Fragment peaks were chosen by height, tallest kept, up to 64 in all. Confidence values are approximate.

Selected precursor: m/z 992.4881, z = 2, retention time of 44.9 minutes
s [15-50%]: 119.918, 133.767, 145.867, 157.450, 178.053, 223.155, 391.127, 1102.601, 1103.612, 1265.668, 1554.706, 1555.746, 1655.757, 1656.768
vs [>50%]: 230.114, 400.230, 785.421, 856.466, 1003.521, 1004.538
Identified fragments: 400.23 (y3), 230.11 (b2), 1003.52 (y10), 785.42 (y8), 856.47 (y9), 1656.77 (y15 M+1), 1265.67 (y12), 1102.60 (y11), 391.13 (int(TC[Carbamidomethyl]E)), 1655.76 (y15), 1554.71 (y14)
ID: TQVTC[Carbamidomethyl]EYVFAGGATVPQR
P(correct): 99%
PTMs: carbamidomethylation on C5 | Elemental formula: C86H134N24O28S | Monoisotopic mass: 1982.9520 Da | Bonds covered: 9 of 17 | Residues whose order the peaks leave open: T1-Q2, C5-E6, G11-V15, P16-R18

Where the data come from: Peptides were produced with trypsin as the protease. Which instrument and fragmentation? Q Exactive and HCD.